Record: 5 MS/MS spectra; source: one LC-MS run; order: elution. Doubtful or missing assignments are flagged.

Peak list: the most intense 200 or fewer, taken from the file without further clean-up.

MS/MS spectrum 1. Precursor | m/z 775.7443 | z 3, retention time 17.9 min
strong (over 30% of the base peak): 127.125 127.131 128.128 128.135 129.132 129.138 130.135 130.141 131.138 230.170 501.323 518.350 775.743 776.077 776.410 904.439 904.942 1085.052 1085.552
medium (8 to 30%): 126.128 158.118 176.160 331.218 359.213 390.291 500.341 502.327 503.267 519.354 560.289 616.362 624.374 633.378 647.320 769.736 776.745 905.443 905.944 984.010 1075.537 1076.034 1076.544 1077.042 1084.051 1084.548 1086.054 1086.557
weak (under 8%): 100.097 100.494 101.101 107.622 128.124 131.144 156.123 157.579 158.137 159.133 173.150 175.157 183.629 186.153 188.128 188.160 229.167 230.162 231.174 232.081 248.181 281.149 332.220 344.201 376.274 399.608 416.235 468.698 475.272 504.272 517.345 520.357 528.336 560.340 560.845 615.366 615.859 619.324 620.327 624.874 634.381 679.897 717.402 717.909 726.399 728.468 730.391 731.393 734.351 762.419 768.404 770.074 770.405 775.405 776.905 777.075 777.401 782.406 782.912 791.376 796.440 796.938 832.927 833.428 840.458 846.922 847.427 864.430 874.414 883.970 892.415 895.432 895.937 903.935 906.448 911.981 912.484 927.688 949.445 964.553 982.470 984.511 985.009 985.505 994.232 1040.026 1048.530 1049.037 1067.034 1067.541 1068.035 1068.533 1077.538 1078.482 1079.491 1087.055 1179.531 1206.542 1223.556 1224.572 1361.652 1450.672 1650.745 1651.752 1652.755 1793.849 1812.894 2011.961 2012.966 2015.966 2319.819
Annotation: none made
Peptide matches: unassigned

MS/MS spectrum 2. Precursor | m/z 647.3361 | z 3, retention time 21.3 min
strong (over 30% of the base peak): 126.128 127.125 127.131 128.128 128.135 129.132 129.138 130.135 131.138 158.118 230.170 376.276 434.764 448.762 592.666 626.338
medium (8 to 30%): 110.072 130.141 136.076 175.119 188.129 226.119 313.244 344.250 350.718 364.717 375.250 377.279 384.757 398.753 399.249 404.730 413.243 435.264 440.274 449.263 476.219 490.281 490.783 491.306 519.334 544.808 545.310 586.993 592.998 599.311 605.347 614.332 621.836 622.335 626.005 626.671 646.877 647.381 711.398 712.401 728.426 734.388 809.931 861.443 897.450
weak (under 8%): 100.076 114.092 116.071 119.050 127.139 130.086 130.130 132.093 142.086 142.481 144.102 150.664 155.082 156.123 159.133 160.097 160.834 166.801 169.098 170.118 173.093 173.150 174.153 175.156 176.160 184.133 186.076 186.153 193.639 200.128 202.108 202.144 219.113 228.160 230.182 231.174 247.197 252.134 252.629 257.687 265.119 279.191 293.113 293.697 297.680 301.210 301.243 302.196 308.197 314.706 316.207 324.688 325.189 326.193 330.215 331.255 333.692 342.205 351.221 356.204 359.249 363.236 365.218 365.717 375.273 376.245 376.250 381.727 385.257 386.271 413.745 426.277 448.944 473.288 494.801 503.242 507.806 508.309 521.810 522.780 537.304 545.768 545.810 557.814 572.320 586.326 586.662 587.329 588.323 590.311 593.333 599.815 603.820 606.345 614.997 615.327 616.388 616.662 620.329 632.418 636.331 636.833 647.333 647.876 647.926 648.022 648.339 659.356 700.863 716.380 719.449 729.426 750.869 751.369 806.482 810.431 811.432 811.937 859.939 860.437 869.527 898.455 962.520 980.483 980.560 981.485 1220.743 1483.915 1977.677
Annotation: 126.128 reporter ion, 127.125 reporter ion, 127.131 reporter ion, 127.139 reporter ion, 128.128 reporter ion, 128.135 reporter ion, 129.132 reporter ion, 129.138 reporter ion, 130.130 reporter ion, 130.135 reporter ion, 130.141 reporter ion, 131.138 reporter ion, 136.076 imm. Y, 193.639 b1^2, 230.170 tag ion, 231.174 tag ion M+1, 356.204 b3-NH3^2, 359.249 y1-NH3, 364.717 b3^2, 365.218 b3^2 M+1, 365.717 b3^2 M+2, 376.276 y1, 377.279 y1 M+1, 386.271 b1, 404.730 b4-NH3^2, 413.243 b4^2, 413.745 b4^2 M+1, 448.762 b5^2, 449.263 b5^2 M+1, 473.288 y2-H2O, 491.306 y2, 588.323 y3-NH3, 605.347 y3, 626.005 p-CH4SO^3, 626.338 p-CH4SO^3 M+1, 626.671 p-CH4SO^3 M+2, 647.333 p^3, 711.398 b3-NH3, 712.401 b3-NH3 M+1, 716.380 y4-H2O, 728.426 b3, 729.426 b3 M+1, 734.388 y4, 897.450 y5, 898.455 y5 M+1, 980.483 y6-CH4SO
Peptide matches:
  [TMT6plex]-RK[Succinyl]NPAM[Oxidation]YENDK[TMT6plex] [high]
Theoretical neutral mass: 1938.9875 Da
Precursor mass error: -0.5 ppm
Explained intensity: 58%
Bonds covered: 9 of 10

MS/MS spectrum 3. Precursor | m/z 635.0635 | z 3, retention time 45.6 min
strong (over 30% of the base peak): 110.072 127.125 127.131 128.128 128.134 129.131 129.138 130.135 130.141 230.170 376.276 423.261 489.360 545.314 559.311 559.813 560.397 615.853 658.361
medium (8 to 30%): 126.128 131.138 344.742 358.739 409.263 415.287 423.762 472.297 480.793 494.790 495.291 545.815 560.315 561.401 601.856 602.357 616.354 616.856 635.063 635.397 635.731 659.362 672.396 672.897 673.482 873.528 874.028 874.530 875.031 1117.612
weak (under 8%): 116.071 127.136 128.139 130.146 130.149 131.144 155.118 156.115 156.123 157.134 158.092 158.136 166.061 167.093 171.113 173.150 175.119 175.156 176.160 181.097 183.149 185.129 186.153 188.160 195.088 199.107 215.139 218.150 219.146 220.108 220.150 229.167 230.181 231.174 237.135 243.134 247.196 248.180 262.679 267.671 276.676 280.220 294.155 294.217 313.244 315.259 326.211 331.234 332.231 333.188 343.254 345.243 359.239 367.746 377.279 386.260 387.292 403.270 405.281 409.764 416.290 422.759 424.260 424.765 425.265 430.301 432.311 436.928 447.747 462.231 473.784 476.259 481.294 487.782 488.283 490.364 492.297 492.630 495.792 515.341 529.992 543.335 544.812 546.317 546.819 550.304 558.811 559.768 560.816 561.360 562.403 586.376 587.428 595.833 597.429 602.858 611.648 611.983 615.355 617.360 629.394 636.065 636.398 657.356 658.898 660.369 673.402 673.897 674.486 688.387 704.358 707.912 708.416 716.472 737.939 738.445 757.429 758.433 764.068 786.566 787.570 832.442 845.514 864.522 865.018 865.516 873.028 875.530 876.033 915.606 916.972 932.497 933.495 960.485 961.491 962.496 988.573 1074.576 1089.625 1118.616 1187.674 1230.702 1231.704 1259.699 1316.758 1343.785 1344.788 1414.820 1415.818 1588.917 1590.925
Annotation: 126.128 reporter ion, 127.125 reporter ion, 127.131 reporter ion, 127.136 reporter ion, 128.128 reporter ion, 128.134 reporter ion, 128.139 reporter ion, 129.131 reporter ion, 129.138 reporter ion, 130.135 reporter ion, 130.141 reporter ion, 130.146 reporter ion, 130.149 reporter ion, 131.138 reporter ion, 131.144 reporter ion, 157.134 int. IA-CO, 185.129 int. IA, 215.139 int. EL-CO, 230.170 tag ion, 231.174 tag ion M+1, 243.134 int. EL, 294.217 b1^2, 358.739 b2^2, 359.239 b2^2 M+1, 376.276 y1, 377.279 y1 M+1, 423.261 b3^2, 423.762 b3^2 M+1, 424.260 b3^2 M+2, 424.765 b3^2 M+3, 489.360 y2, 490.364 y2 M+1, 494.790 b4^2, 495.291 b4^2 M+1, 495.792 b4^2 M+2, 550.304 b5-H2O^2, 559.311 b5^2, 559.813 b5^2 M+1, 560.315 b5^2 M+2, 560.397 y3, 560.816 b5^2 M+3, 561.401 y3 M+1, 562.403 y3 M+2, 587.428 b1, 615.853 b6^2, 616.354 b6^2 M+1, 616.856 b6^2 M+2, 617.360 b6^2 M+3, 629.394 p-NH3^3, 635.063 p^3, 635.397 p^3 M+1, 635.731 p^3 M+2, 636.065 p^3 M+3, 672.396 b7^2, 672.897 b7^2 M+1, 673.402 b7^2 M+2, 673.482 y4, 674.486 y4 M+1, 707.912 b8^2, 708.416 b8^2 M+1, 716.472 b2, 786.566 y5, 787.570 y5 M+1, 845.514 b3, 915.606 y6, 988.573 b4, 1089.625 a5, 1117.612 b5, 1118.616 b5 M+1, 1230.702 b6, 1231.704 b6 M+1, 1316.758 y9, 1343.785 b7, 1344.788 b7 M+1, 1414.820 b8, 1415.818 b8 M+1
Peptide matches:
  [TMT6plex]-K[TMT6plex]EEE[Methyl]ELIALK[TMT6plex] [low]
  [TMT6plex]-K[TMT6plex]EEEE[Methyl]LIALK[TMT6plex] [low]
The fragments leave the site open.

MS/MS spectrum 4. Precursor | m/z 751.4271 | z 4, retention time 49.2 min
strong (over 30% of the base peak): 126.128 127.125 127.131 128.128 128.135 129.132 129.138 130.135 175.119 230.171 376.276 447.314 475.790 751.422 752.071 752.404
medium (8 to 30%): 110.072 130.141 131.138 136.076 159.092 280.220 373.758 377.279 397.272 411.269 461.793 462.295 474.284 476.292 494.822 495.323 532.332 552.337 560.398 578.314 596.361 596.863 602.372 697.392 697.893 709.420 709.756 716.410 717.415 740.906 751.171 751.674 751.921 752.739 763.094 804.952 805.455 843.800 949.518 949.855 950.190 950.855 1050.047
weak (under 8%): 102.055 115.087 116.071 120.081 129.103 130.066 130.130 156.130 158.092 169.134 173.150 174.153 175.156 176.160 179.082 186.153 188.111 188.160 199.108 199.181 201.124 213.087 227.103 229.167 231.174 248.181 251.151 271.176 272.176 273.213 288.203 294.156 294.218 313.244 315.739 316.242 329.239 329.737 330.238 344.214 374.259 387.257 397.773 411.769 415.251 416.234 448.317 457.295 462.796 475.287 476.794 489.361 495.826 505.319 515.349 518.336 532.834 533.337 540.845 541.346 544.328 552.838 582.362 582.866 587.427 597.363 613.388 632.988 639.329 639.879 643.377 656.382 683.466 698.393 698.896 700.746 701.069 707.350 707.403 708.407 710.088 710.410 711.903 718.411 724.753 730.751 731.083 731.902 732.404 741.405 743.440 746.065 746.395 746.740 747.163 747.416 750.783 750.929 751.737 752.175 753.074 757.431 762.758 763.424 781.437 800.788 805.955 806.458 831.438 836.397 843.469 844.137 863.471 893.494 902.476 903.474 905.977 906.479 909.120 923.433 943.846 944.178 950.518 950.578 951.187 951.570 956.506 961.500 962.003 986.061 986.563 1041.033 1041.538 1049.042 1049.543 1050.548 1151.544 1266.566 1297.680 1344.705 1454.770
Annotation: 102.055 imm. E, 126.128 reporter ion, 127.125 reporter ion, 127.131 reporter ion, 128.128 reporter ion, 128.135 reporter ion, 129.132 reporter ion, 129.138 reporter ion, 130.130 reporter ion, 130.135 reporter ion, 130.141 reporter ion, 131.138 reporter ion, 136.076 imm. Y, 158.092 y1-NH3, 159.092 imm. W, 175.119 y1, 230.171 tag ion, 231.174 tag ion M+1, 271.176 y2-NH3, 288.203 y2, 294.218 b1^2, 329.737 b2^2, 330.238 b2^2 M+1, 411.269 b3^2, 411.769 b3^2 M+1, 474.284 y3, 475.287 y3 M+1, 475.790 b4^2, 476.292 b4^2 M+1, 476.794 b4^2 M+2, 532.332 b5^2, 532.834 b5^2 M+1, 533.337 b5^2 M+2, 544.328 int. K[TMT6plex]AD, 587.427 b1, 596.361 b6^2, 596.863 b6^2 M+1, 597.363 b6^2 M+2, 639.879 b7^2, 697.392 b8^2, 697.893 b8^2 M+1, 698.393 b8^2 M+2, 698.896 b8^2 M+3, 711.903 y9^2, 716.410 y5, 717.415 y5 M+1, 731.902 b9-H2O^2, 732.404 b9-H2O^2 M+1, 740.906 b9^2, 741.405 b9^2 M+1, 751.171 p^4, 751.422 p^4 M+1, 751.674 p^4 M+2, 751.921 p^4 M+3, 762.758 b14^3, 763.094 b14^3 M+1, 763.424 b14^3 M+2, 781.437 b10-H2O^2, 804.952 y11^2, 805.455 y11^2 M+1, 805.955 y11^2 M+2, 806.458 y11^2 M+3, 831.438 y6, 843.469 b16^3, 843.800 b16^3 M+1, 844.137 b16^3 M+2, 902.476 y7, 903.474 y7 M+1, 905.977 y13^2, 906.479 y13^2 M+1, 950.578 b4, 961.500 y14-NH3^2, 962.003 y14-NH3^2 M+1
Peptide matches:
  [TMT6plex]-K[TMT6plex]AYELQSDSVYK[TMT6plex]ADLEWLR at M+1 [high]
Theoretical neutral mass: 3000.6529 Da
Explained intensity: 59%
Bonds covered: 16 of 18

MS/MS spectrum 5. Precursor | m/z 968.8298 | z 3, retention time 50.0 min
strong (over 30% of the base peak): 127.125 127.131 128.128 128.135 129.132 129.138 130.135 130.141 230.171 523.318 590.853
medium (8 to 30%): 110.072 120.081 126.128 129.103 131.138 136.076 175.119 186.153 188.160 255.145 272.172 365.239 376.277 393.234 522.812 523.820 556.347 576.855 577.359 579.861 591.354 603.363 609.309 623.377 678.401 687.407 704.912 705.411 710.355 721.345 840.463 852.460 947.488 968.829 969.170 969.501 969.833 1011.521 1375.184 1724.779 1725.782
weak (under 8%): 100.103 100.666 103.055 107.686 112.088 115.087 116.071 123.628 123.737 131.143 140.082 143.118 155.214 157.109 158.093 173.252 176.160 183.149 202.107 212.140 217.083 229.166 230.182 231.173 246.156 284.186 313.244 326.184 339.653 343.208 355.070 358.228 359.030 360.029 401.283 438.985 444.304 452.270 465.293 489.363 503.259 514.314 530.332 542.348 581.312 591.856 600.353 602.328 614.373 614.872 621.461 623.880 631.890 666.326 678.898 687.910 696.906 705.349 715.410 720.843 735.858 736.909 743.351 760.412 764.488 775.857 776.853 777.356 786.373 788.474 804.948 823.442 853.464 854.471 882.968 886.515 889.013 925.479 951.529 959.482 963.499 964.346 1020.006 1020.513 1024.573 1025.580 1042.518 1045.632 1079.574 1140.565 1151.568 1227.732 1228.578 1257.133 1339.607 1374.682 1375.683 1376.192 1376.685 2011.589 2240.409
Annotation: 112.088 imm. R-NH3, 120.081 imm. F, 126.128 reporter ion, 127.125 reporter ion, 127.131 reporter ion, 128.128 reporter ion, 128.135 reporter ion, 129.132 reporter ion, 129.138 reporter ion, 130.135 reporter ion, 130.141 reporter ion, 131.138 reporter ion, 131.143 reporter ion, 136.076 imm. Y, 157.109 y1-H2O, 158.093 y1-NH3, 175.119 y1, 230.171 tag ion, 231.173 tag ion M+1, 255.145 y2-NH3, 272.172 y2, 326.184 y3-NH3, 343.208 y3, 365.239 a1, 393.234 b1, 452.270 a2, 581.312 a3, 590.853 b6^2, 591.354 b6^2 M+1, 591.856 b6^2 M+2, 603.363 y5, 609.309 b3, 710.355 b4, 823.442 b5, 882.968 b11^2, 947.488 b12^2, 968.829 p^3, 969.170 p^3 M+1, 969.501 p^3 M+2, 969.833 p^3 M+3, 1011.521 y9, 1140.565 y10, 1151.568 b16^2, 1724.779 y15, 1725.782 y15 M+1
Peptide matches:
  [TMT6plex]-YSETLK[TMT6plex]PD[Dehydrated]NFEESGYTFIAPR [moderate]
  [TMT6plex]-YSETLK[TMT6plex]PDNFE[Dehydrated]ESGYTFIAPR [very low]
The fragments leave the site open.

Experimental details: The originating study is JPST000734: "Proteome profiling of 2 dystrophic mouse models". Species sampled: Mus musculus. Sample details: strain: C57BL/6 background; material: tibialis anterior muscle; health: mixed: healthy and Duchenne muscular dystrophy models; time: 16 weeks of age; multiplexed genotypes: wild type, mdx, mdx52 (3 mice each); fraction: IEF fraction 70. Digestion was done with trypsin. The peptide ions were fragmented by HCD; the mass spectrometer was Q Exactive.